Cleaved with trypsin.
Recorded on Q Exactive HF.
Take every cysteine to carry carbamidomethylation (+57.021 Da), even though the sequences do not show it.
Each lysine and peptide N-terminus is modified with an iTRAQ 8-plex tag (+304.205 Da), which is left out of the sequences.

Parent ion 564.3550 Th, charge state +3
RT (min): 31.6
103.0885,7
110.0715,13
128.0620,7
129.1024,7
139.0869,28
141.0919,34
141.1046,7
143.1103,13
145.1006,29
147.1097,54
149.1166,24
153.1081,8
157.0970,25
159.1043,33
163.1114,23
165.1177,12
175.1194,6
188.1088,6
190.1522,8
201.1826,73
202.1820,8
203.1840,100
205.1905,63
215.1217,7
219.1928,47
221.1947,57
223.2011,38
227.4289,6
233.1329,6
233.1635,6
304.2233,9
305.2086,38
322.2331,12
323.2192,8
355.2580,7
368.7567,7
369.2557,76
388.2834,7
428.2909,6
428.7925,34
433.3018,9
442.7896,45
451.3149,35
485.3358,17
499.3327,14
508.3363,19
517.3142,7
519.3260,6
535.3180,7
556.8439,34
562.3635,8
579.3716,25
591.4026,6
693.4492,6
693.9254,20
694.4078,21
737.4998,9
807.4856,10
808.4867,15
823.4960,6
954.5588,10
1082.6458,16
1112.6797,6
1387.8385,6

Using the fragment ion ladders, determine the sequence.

The precursor's neutral mass is 1690.043 Da, given m/z 564.3550 and charge 3+.

y series | from C-terminus | start H2O + H+ (19.018):
y1 451.3149: +432.2971 = K(+304.21)
y2 508.3363: +57.0214 = G
y3 579.3716: +71.0353 = A
y4 694.4078: +115.0362 = D
y5 807.4856: +113.0778 = L/I
y6 954.5588: +147.0732 = F
Between the last y ion and the whole peptide (MH+): 736.49 = K(+304.21) with the terminal +304.21

Reading the b ions from the N-terminus, with a proton (1.007) as the start:
b1 737.4998: +736.4925 = K(+304.21) with the terminal +304.21
b(n) 1112.6797: +375.1799 = an open gap
Last b ion to whole peptide (MH+, less water): 560.36 = maybe K(+304.21) + Q; order not shown

Peptide: KFLDAGK | calculated mass: 1690.055 Da. These steps cannot tell L from I.

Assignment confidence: confident
Annotated peaks:
ion	m/z
y1	451.31
y2	508.34
y3	579.37
y4	694.41
y5	807.49
y6	954.56
b1	737.50
b1^2	369.26
b2^2	442.79
b3^2	499.33
b4	1112.68
b4^2	556.84
y1-18	433.30
cleaved tag	305.21